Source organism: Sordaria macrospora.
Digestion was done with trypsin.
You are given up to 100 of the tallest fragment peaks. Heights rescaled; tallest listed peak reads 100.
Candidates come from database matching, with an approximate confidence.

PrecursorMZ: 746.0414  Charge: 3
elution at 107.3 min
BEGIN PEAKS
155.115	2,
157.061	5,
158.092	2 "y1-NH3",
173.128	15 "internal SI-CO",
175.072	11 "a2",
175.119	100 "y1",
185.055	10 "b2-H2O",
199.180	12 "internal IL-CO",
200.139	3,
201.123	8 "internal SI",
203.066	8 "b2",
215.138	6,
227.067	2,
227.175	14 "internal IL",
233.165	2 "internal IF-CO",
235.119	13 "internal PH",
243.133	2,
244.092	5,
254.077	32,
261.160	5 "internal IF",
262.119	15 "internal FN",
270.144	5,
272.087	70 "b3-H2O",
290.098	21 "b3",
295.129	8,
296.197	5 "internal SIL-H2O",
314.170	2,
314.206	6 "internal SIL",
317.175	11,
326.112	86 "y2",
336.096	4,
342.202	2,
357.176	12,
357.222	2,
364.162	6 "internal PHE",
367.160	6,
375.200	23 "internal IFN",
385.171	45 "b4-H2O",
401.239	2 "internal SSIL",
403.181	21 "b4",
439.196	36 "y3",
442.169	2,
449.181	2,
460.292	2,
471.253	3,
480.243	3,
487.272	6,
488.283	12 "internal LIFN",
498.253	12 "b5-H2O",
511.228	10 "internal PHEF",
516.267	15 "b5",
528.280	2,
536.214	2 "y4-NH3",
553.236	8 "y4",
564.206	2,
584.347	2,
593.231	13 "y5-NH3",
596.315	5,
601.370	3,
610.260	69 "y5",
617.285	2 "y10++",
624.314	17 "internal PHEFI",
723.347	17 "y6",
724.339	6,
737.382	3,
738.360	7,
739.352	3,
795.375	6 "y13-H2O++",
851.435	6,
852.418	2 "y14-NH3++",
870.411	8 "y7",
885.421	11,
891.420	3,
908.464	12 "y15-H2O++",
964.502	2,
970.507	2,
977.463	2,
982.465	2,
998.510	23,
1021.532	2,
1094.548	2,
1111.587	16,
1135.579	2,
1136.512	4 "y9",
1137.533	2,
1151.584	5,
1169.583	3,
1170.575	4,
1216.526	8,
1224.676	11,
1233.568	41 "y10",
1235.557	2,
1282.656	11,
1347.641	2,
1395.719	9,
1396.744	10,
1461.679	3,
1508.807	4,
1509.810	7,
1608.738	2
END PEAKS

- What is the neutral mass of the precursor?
  With 1.00728 as the proton mass, (m/z − 1.00728) × 3 = 2235.102 Da.

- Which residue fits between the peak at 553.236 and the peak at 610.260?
  A gap of 57.024 fits glycine (G), residue mass 57.021.

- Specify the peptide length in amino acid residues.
  A total of 19 residues.

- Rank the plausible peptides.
  DSSILIFNLPHEFIGNIC[+47.9847]R
Confidence in the match: 90%

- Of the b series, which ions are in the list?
  b2, b3, b4 and b5.

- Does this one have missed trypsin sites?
  None were missed.

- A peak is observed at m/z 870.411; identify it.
  The peak at m/z 870.411 is y7: the last 7 residues (FIGNICR), charge 1+.

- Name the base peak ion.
  The ion at m/z 175.119 is y1, corresponding to the last residue (R), charge 1+.